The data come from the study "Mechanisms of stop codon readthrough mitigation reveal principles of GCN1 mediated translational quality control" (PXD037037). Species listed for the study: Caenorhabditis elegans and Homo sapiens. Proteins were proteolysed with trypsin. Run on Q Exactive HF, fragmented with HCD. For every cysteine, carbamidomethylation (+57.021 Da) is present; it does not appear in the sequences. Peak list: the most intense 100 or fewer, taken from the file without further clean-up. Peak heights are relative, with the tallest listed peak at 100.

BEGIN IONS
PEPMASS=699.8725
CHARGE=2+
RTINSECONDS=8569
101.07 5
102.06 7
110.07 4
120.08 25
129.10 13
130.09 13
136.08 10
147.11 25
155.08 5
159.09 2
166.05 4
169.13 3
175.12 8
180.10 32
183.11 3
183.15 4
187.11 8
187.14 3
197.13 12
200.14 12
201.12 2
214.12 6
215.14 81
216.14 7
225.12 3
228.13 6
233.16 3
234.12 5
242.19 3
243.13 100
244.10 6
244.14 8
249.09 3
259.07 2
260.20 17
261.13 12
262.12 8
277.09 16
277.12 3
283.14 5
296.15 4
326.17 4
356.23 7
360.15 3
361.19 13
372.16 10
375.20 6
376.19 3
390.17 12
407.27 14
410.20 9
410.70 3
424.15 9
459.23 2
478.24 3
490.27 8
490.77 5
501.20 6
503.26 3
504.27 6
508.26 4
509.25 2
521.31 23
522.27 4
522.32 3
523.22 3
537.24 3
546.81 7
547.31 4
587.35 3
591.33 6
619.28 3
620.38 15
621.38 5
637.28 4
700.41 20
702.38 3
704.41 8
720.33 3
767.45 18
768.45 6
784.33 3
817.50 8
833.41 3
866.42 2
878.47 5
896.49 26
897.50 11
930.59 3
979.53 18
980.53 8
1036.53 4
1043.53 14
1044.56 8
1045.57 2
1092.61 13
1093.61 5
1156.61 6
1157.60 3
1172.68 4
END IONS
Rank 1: IEIM(+15.99)EFVNFLK
Confidence: fair
Next best: LEIM(+15.99)EFVNFLK - speculative
Leucine and isoleucine cannot be told apart here.
Peak annotations (top candidate): 102.06 Imm-E, 120.08 Imm-F, 129.10 y1-H2O+, 130.09 y1-NH3+, 147.11 y1+, 214.12 internal VN, 215.14 a2+, 216.14 a2+ isotope, 225.12 b2-H2O+, 234.12 internal NF-CO, 242.19 y2-H2O+, 243.13 b2+, 244.14 b2+ isotope, 249.09 internal M(+15.99)E-CO, 259.07 internal M(+15.99)E-H2O, 260.20 y2+, 261.13 internal IM(+15.99), 262.12 internal NF, 277.09 internal M(+15.99)E, 277.12 internal EF, 361.19 internal FVN, 372.16 internal EIM(+15.99)-H2O, 375.20 internal NFL, 390.17 internal EIM(+15.99), 407.27 y3+, 424.15 internal M(+15.99)EF, 503.26 b4+, 508.26 internal FVNF, 521.31 y4+, 522.27 y8++, 522.32 y4+ isotope, 523.22 internal M(+15.99)EFV, 537.24 internal IM(+15.99)EF, 620.38 y5+, 621.38 y5+ isotope, 767.45 y6+, 768.45 y6+ isotope, 878.47 y7-H2O+, 896.49 y7+, 897.50 y7+ isotope, 979.53 y8-CH4SO+, 980.53 y8-CH4SO+ isotope, 1043.53 y8+, 1092.61 y9-CH4SO+, 1093.61 y9-CH4SO+ isotope, 1156.61 y9+